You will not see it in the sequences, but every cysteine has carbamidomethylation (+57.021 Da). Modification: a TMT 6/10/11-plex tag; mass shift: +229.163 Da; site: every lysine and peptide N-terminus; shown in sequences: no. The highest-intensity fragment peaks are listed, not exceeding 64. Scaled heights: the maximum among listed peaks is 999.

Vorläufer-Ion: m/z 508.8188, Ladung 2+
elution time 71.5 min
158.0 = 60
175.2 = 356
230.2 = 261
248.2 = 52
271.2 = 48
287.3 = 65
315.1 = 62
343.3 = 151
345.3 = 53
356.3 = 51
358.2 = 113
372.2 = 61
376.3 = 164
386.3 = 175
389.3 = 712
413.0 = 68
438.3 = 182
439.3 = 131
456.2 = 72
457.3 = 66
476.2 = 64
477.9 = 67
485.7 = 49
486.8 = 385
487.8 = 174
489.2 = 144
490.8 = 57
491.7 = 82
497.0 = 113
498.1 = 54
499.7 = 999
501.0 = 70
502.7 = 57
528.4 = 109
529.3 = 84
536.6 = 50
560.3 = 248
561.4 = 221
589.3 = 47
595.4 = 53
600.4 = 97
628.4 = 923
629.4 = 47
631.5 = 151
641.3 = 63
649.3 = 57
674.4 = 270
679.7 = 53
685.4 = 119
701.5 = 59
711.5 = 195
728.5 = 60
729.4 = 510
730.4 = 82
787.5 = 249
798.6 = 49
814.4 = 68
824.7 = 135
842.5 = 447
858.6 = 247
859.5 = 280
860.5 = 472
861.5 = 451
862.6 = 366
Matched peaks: 175.2 = y1, 271.2 = y2-NH3, 287.3 = b1, 358.2 = a2, 372.2 = y3-NH3, 386.3 = b2, 389.3 = y3, 499.7 = precursor-H2O^2+, 600.4 = a4, 628.4 = b4, 629.4 = b4 iso1, 631.5 = y5, 701.5 = a5, 711.5 = b5-H2O, 729.4 = b5, 842.5 = b6
Candidates:
  GVIETLR: secure
Chemical formula: C42[13C]4H82N11[15N]O13; Mass error: +0.2 ppm; Bond coverage: 5 of 6; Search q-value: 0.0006; Taxon: Paratrimastix pyriformis; Residues whose order the peaks leave open: I3-E4

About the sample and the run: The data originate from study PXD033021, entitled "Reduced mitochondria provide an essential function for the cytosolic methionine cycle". Species: Paratrimastix pyriformis. Protein digestion was performed with trypsin. For these measurements the instrument was Orbitrap Fusion and fragmentation was done by CID. Fragment masses are of low resolution, good to about 0.5 m/z.